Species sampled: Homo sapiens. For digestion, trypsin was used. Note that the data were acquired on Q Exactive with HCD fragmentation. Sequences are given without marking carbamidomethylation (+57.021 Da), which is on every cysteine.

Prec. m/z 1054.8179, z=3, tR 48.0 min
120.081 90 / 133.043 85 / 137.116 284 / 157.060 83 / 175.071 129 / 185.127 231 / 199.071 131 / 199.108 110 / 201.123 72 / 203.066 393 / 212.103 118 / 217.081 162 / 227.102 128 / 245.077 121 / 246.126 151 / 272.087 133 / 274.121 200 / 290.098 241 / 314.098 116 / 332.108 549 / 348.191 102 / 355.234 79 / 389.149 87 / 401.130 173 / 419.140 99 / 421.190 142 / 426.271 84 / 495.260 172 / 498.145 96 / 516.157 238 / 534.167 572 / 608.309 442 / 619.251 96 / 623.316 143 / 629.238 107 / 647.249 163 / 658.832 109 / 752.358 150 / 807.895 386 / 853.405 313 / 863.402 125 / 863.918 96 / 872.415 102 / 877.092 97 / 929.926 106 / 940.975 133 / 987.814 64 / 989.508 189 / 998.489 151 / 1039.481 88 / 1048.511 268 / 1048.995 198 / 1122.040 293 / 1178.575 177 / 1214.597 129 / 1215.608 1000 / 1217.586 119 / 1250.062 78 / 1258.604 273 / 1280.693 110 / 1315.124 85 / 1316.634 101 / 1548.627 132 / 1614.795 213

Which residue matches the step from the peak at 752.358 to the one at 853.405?
The difference is 101.047, which corresponds to threonine (T), residue mass 101.048.

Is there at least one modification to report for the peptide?
Yes, a heavy SILAC label on K11, a heavy SILAC label on K20 and a heavy SILAC label on R26.

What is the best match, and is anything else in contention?
SDSEDICLFTK[+8.0142]DEPNSTPEK[+8.0142]TEQFYR[+10.0083], probability 99%

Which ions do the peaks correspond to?
120.08  F immonium
133.04  C(cam) immonium
175.07  a2
185.13  y1
199.07  internal SE-H2O
199.11  internal TP
203.07  b2
212.10  internal PN
217.08  internal SE
227.10  internal EP
245.08  internal ED
246.13  internal IC-CO
272.09  b3-H2O
274.12  internal IC
290.10  b3
314.10  internal DSE-H2O
332.11  internal DSE
348.19  y2
389.15  internal DIC
401.13  b4-H2O
419.14  b4
421.19  internal CLF
495.26  y3
516.16  b5-H2O
534.17  b5
608.31  y9²⁺
619.25  a6
623.32  y4
629.24  b6-H2O
647.25  b6
658.83  y10²⁺
752.36  y5
807.90  y13²⁺
853.41  y6
863.40  y14-H2O²⁺
872.42  y14²⁺
929.93  y15²⁺
989.51  y7
1048.51  y17²⁺
1122.04  y18²⁺
1178.58  y19²⁺
1215.61  y9
1258.60  y20²⁺
1315.12  y21²⁺
1614.80  y13

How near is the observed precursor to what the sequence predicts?
Theory gives m/z 1054.8188; the error is then -0.8 ppm.

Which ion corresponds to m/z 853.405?
The signal at m/z 853.405 is annotated y6: the last 6 residues (TEQFYR), charge 1+.

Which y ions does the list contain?
y1, y2, y3, y4, y5, y6, y7, y9, y10, y13, y14, y15, y17, y18, y19, y20 and y21.

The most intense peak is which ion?
You are looking at y9 at m/z 1215.608, which corresponds to the last 9 residues (PEKTEQFYR), charge 1+.